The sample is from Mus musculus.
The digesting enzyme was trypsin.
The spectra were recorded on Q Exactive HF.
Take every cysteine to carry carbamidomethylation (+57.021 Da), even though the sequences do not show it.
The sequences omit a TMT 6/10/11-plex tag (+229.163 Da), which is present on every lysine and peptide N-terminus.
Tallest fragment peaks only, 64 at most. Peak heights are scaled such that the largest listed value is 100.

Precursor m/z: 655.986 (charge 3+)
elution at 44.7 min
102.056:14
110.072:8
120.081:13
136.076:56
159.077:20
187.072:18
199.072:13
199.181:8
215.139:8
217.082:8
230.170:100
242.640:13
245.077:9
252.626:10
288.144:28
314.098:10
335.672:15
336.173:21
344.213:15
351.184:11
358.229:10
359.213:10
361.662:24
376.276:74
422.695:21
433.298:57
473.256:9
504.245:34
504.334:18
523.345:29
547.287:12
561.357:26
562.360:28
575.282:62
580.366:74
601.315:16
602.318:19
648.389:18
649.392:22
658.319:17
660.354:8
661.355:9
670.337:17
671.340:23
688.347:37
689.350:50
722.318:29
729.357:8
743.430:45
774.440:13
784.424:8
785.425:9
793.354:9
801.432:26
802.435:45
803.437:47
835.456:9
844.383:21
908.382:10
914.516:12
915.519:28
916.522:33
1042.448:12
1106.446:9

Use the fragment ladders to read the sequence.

The precursor's neutral mass is 1964.936 Da, given m/z 655.986 and charge 3+.

y-ion series, C-terminus onward, starting at 19.018 (water plus a proton):
y1 376.276: +357.258 = K(+229.16)
y2 523.345: +147.069 = F
y3 580.366: +57.021 = G
y4 743.430: +163.064 = Y
Beyond the last y ion, up to the whole peptide (MH+): 1222.51 = a gap, left open

b series from the N-terminal end, starting value H+ (1.007):
b1 344.213: +343.206 = N with the terminal +229.16
b2 504.245: +160.032 = C(+57.02)
b3 575.282: +71.037 = A
b4 722.318: +147.036 = M(+15.99)
b5 793.354: +71.036 = A
b6 908.382: +115.028 = D

b 908.382 plus y 743.430 differs from the neutral mass plus two protons by 315.14 = a gap that could be E + W

The steps fix NCAM[Oxidation]AD(315.14 Da)YGFK, where a mass stands for residues that they leave open.

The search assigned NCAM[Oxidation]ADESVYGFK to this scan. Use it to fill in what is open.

The gap of 315.14 is ESV, calculated 315.143.
Peptide mass: 1964.938 Da (calculated).

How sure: 90%
Ion assignments:
* 102.06 = imm E
* 120.08 = imm F
* 136.08 = imm Y
* 230.17 = tag ion
* 344.21 = b1
* 376.28 = y1
* 504.25 = b2
* 523.35 = y2
* 547.29 = a3
* 562.36 = y3-H2O
* 575.28 = b3
* 580.37 = y3
* 658.32 = b4-CH4SO
* 722.32 = b4
* 729.36 = b5-CH4SO
* 743.43 = y4
* 793.35 = b5
* 844.38 = b6-CH4SO
* 908.38 = b6
* 1106.45 = b8-H2O